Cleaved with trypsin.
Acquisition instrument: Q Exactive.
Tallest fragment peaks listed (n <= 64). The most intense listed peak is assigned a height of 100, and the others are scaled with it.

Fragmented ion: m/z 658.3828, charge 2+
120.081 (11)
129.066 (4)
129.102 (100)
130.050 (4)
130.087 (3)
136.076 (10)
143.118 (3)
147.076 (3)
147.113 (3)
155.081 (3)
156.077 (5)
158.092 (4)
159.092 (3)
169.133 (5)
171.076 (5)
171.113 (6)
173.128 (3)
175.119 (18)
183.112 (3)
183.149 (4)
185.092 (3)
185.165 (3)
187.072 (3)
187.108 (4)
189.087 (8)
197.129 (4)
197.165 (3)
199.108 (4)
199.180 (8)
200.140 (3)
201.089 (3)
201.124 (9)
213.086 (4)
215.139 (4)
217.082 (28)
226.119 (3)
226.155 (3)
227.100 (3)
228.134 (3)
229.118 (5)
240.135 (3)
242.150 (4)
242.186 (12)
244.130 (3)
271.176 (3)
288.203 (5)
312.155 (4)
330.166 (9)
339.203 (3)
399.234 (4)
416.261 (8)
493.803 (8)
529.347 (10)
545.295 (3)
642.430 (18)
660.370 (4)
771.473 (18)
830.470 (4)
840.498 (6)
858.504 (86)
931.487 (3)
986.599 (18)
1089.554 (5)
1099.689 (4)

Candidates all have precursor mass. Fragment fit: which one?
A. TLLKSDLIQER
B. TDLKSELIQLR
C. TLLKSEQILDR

Which one? B, TDLKSELIQLR.

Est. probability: 99%
Fragment matches:
- 158.092: y(1)-NH3
- 175.119: y(1)
- 189.087: a(2)
- 201.124: internal-DL-CO
- 217.082: b(2)
- 229.118: internal-DL
- 242.150: internal-IQ
- 242.186: internal-LK
- 271.176: y(2)-NH3
- 288.203: y(2)
- 312.155: b(3)-H2O
- 330.166: b(3)
- 399.234: y(3)-NH3
- 416.261: y(3)
- 493.803: y(8)++
- 529.347: y(4)
- 545.295: b(5)
- 642.430: y(5)
- 771.473: y(6)
- 840.498: y(7)-H2O
- 858.504: y(7)
- 986.599: y(8)
- 1099.689: y(9)